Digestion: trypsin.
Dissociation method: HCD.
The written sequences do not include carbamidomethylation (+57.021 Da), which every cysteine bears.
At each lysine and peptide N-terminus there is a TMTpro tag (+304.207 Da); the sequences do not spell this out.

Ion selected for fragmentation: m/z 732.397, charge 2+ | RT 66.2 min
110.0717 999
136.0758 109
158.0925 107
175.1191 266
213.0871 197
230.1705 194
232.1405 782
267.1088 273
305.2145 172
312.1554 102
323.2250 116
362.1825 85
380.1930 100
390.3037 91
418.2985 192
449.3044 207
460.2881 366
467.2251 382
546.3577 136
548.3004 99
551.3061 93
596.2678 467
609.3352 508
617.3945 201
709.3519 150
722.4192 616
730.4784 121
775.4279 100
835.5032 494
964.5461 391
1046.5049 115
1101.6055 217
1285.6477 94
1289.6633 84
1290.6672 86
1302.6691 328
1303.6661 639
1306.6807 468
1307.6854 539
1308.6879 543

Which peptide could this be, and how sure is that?
LQALQQMDGR 90%

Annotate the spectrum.
175.1191 -> y1; 232.1405 -> y2; 1046.5049 -> y9; 418.2985 -> b1; 546.3577 -> b2; 617.3945 -> b3; 730.4784 -> b4; 158.0925 -> y1-NH3; 390.3037 -> a1; 305.2145 -> tag ion

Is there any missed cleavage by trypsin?
No missed cleavages.

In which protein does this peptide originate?
Golgin subfamily A member 4 (GOLGA4, Q13439, Homo sapiens), residues 1884 to 1893.

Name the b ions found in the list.
b1, b2, b3 and b4.

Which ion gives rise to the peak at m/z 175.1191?
That peak, m/z 175.1191, is y1: the last residue (R), charge 1+.